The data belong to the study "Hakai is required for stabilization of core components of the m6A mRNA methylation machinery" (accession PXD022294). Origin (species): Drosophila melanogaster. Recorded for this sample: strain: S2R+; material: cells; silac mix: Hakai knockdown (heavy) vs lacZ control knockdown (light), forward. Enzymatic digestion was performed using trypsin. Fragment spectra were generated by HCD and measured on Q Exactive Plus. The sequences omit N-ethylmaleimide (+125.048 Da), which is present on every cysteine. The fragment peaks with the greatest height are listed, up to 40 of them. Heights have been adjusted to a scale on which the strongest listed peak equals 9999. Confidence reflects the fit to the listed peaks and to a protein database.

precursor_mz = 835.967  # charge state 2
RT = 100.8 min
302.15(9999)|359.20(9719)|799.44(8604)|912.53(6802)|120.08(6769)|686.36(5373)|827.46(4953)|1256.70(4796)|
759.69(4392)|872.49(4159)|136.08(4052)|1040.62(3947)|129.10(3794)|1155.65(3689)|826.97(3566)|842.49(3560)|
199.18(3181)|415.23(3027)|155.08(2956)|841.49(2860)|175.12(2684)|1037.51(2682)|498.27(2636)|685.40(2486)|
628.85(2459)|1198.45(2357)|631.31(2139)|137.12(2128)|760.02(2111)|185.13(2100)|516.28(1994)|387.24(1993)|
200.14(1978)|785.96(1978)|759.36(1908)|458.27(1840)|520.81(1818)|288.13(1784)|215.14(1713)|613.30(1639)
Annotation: y1 at 175.12, y3 at 359.20, y4 at 458.27, y6 at 686.36, y7 at 799.44, y8 at 912.53, y9 at 1040.62, y9^2+ at 520.81, y10 at 1155.65, y11 at 1256.70, y11^2+ at 628.85, y12^2+ at 685.40, b2 at 155.08, b3 at 302.15, b4 at 415.23, b5 at 516.28, b6 at 631.31, b8 at 872.49, b5-H2O at 498.27, b6-H2O at 613.30, a4 at 387.24, p-H2O^2+ at 826.97, internal LT at 215.14, F immonium at 120.08, p-H2O^2+ isotope at 827.46
Best candidate: [Delta:H(2)C(2)]-AGFLTDKIINNVPSR
Estimated confidence: 85%
Other candidates: other, 15%
Matched intensity: 71%
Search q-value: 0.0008
Measured neutral mass: 1669.919 Da